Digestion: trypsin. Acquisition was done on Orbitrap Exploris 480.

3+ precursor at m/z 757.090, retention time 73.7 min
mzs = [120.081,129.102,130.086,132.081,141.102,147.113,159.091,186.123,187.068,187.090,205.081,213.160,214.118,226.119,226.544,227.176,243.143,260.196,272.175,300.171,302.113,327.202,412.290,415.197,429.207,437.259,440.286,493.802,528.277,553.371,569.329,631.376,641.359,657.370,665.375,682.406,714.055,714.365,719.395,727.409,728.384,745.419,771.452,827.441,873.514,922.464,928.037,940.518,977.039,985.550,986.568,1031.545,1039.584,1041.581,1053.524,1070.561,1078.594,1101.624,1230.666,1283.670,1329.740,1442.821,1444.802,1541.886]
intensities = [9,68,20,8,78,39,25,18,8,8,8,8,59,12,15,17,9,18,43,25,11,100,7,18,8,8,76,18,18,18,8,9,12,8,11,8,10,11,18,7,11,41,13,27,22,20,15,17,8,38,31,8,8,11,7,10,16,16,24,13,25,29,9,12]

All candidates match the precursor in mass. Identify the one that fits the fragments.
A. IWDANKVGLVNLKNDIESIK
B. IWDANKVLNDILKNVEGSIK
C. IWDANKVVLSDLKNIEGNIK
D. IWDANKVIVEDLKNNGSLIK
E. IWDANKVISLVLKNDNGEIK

Candidate D, IWDANKVIVEDLKNNGSLIK. Totals of matched b and y ions: 12 for A, 15 for B, 14 for C, 23 for D and 15 for E.

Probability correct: 99%
Fragment annotation:
mz,ion
129.102,y1-H2O
130.086,y1-NH3
147.113,y1
159.091,Imm-W
213.160,internal VI
227.176,internal LI
243.143,internal NK
260.196,y2
272.175,a2
300.171,b2
302.113,internal WD
415.197,b3
429.207,internal DANK
437.259,y8++
493.802,y9++
631.376,y6
657.370,y18+++
665.375,y12++
719.395,y19+++
727.409,y7-H2O
745.419,y7
771.452,y14++
827.441,b7
873.514,y8
928.037,y17++
940.518,b8
977.039,y18-NH3++
985.550,y18++
1039.584,b9
1078.594,y19++
1101.624,y10
1230.666,y11
1283.670,b11
1329.740,y12
1442.821,y13
1541.886,y14